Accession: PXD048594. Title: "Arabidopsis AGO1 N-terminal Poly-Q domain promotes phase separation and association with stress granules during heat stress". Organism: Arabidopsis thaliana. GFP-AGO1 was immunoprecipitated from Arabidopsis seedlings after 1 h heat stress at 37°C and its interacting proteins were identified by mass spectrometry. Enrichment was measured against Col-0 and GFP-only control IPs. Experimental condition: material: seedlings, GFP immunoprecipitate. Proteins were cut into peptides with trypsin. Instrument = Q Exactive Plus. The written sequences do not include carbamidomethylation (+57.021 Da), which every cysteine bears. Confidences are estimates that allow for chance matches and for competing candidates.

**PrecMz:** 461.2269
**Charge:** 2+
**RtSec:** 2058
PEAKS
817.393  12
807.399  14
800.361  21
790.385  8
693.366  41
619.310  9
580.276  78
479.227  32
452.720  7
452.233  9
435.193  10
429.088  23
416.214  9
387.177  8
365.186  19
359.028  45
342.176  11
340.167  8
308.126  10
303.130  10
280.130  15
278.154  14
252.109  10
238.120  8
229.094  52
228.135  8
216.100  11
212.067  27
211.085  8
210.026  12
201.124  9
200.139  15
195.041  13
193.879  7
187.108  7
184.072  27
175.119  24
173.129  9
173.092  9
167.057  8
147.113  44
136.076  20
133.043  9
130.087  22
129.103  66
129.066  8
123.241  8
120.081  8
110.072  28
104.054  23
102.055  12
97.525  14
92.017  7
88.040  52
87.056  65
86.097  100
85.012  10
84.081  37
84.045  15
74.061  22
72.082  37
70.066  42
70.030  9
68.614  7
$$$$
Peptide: NNLTNSMK
Chance of being right: 99%
Modifications: none
Formula: C36H64N12O14S
Theoretical neutral mass: 920.4386 Da
Explained intensity: 55%
Cleavages seen: 7 of 7
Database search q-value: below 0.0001
Measured neutral mass: 920.439 Da
Order not shown by the fragments: none
Matched peaks: y1 at 147.11, y2 at 278.15, y3 at 365.19, y4 at 479.23, y5 at 580.28, y6 at 693.37, y7 at 807.40, b2 at 229.09, b3 at 342.18, y1-H2O at 129.10, y1-NH3 at 130.09, y7-NH3 at 790.39, b2-H2O at 211.09, b2-NH3 at 212.07, a1 at 87.06, p-NH3²⁺ at 452.72, internal NL-CO at 200.14, internal TN at 216.10, internal NL at 228.14, internal TNS at 303.13, internal LTNS at 416.21, immonium T at 74.06, immonium K-NH3 at 84.08, immonium L/I at 86.10, immonium M at 104.05